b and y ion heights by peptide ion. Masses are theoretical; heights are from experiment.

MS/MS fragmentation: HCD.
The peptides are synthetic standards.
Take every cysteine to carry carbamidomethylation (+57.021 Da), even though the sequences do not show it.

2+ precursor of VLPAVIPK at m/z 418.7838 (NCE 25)
147.113 25 y1
213.160 194 b2
244.166 97 y2
312.708 999 y6^2+
357.250 19 y3
369.250 25 y7^2+
381.250 97 b4
456.318 24 y4
527.355 34 y5
624.408 636 y6

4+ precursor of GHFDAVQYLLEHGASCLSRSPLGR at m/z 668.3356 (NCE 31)
175.119 72 y1
195.088 999 b2
342.156 190 b3
378.177 60 b7^2+
457.183 81 b4
459.709 108 b8^2+
466.574 319 y13^3+
509.588 47 y14^3+
516.251 65 b9^2+
528.220 93 b5
547.283 80 y15^3+
566.798 35 y10^2+
584.977 34 y16^3+
602.317 54 y11^2+
627.289 111 b6
630.828 505 y12^2+
639.332 64 y17^3+
682.018 88 y18^3+
699.357 532 y13^2+
705.844 31 b12^2+
715.041 121 y19^3+
738.720 134 y20^3+
755.347 195 b7
763.878 400 y14^2+
777.062 263 y21^3+
820.420 481 y15^2+
826.085 510 y22^3+
876.962 230 y16^2+
918.410 128 b8
958.494 227 y17^2+
1022.523 190 y18^2+
1031.495 70 b9

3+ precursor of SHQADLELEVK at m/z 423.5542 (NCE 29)
147.113 410 y1
225.098 470 b2
244.658 69 y4^2+
246.181 493 y2
270.114 76 b5^2+
353.157 285 b3
375.224 182 y3
424.194 256 b4
488.308 679 y4
539.221 999 b5
617.350 443 y5
652.305 278 b6
730.435 103 y6
781.348 95 b7

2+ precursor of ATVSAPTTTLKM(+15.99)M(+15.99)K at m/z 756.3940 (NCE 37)
147.113 546 y1
173.092 658 b2
272.160 127 b3
294.148 153 y2
359.193 539 b4
430.230 94 b5
441.184 316 y3
493.256 82 y8^2+
541.783 591 y9^2+
569.279 461 y4
620.817 94 y11^2+
682.363 118 y5
783.410 133 y6
884.458 145 y7
1082.558 999 y9
1240.628 297 y11

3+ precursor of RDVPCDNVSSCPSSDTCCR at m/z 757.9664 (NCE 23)
175.119 6 y1
272.135 4 b2
335.150 20 y2
371.204 209 b3
399.647 3 y6^2+
429.182 77 b7^2+
478.716 353 b8^2+
491.689 722 y8^2+
495.180 31 y3
522.232 260 b9^2+
565.748 69 b10^2+
571.705 231 y9^2+
596.228 68 y4
615.221 89 y10^2+
645.764 199 b11^2+
658.737 135 y11^2+
694.290 20 b12^2+
708.271 25 y12^2+
711.255 72 y5
737.806 38 b13^2+
743.314 35 b6
765.292 15 y13^2+
781.322 15 b14^2+
798.287 89 y6
822.806 10 y14^2+
838.836 28 b15^2+
857.357 134 b7
885.319 73 y7
889.359 26 b16^2+
951.348 133 y16^2+
956.425 250 b8
969.375 13 b17^2+
982.372 999 y8
1043.458 136 b9
1130.490 113 b10
1142.402 96 y9
1229.434 82 y10
1290.520 218 b11
1316.466 122 y11

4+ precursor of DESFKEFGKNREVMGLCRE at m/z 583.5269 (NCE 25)
148.060 71 y1
245.077 189 b2
332.109 26 b3
383.173 36 y6^2+
464.192 65 y3
464.568 14 y11^3+
483.575 31 y12^3+
489.900 18 b12^3+
522.923 44 b13^3+
532.598 146 y13^3+
566.603 58 b14^3+
575.612 25 y14^3+
577.276 59 y4
618.310 100 y15^3+
623.305 22 b16^3+
632.300 77 y10^2+
634.298 125 y5
667.333 163 y16^3+
696.344 999 y17^3+
696.348 999 y11^2+
724.858 52 y12^2+
736.315 46 b6
739.358 31 y18^3+
765.338 26 y6
783.881 19 b13^2+
798.393 27 y13^2+
862.914 22 y14^2+
877.912 17 b15^2+

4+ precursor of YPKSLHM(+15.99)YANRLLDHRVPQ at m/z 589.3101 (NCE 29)
147.076 846 y1
244.129 166 y2
261.123 157 b2
318.682 43 y5^2+
363.700 159 b6^2+
376.196 41 y6^2+
437.218 183 b7^2+
459.896 38 b11^3+
476.250 85 b4
535.285 65 b13^3+
543.616 111 y13^3+
624.352 127 y10^2+
636.358 999 y5
656.007 196 y16^3+
659.871 143 y11^2+
671.348 111 b16^3+
698.706 424 y17^3+
726.393 182 b6
731.057 710 y18^3+
736.721 112 b18^3+
741.402 332 y12^2+
751.385 96 y6
814.920 132 y13^2+
983.507 56 y16^2+

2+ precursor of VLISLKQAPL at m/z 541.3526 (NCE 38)
132.102 30 y1
213.160 765 b2
229.155 999 y2
300.192 100 y3
326.244 39 b3
413.276 70 b4
428.250 28 y4
526.360 27 b5
556.345 150 y5
654.455 9 b6
669.429 56 y6
756.461 155 y7
782.513 60 b7
853.551 74 b8
869.545 51 y8

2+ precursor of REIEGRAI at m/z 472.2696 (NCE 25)
132.102 370 y1
203.139 280 y2
286.151 217 b2
371.204 958 b6^2+
399.235 179 b3
406.722 317 b7^2+
528.278 999 b4
545.304 125 y5
585.299 114 b5
658.388 315 y6
787.431 397 y7

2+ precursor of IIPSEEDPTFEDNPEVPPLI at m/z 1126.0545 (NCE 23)
342.239 24 y3
439.292 999 y4
538.360 12 y5
764.455 19 y7
784.372 8 b7
1129.541 13 b10
1258.584 13 b11
1370.684 8 y12
1373.611 12 b12
1713.749 19 b15
1812.817 259 b16

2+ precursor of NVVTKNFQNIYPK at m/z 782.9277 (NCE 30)
147.113 101 y1
214.119 656 b2
244.166 999 y2
313.187 244 b3
407.229 357 y3
414.235 91 b4
466.253 14 b8^2+
520.313 35 y4
523.275 82 b9^2+
576.314 76 y9^2+
579.817 23 b10^2+
626.838 165 y10^2+
634.356 62 y5
656.373 69 b6
676.372 316 y11^2+
725.906 62 y12^2+
762.414 67 y6
803.441 43 b7
909.483 134 y7
931.500 17 b8
1023.526 400 y8
1045.542 85 b9
1151.621 200 y9
1158.627 101 b10
1252.668 412 y10
1321.690 125 b11
1351.737 224 y11

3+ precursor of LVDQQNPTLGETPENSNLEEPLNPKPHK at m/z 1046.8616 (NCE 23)
213.160 174 b2
381.224 101 y3
456.245 72 b4
465.780 78 y8^2+
584.304 159 b5
606.372 118 y5
698.347 288 b6
808.923 69 y14^2+
921.971 171 y16^2+
930.552 139 y8
972.495 112 y17^2+
1009.531 136 b9
1059.595 90 y9
1065.527 509 y19^2+
1122.069 131 y20^2+
1172.593 88 y21^2+
1188.637 45 y10
1221.119 999 y22^2+
1278.141 371 y23^2+
1296.643 39 b12
1342.170 65 y24^2+
1463.713 63 y26^2+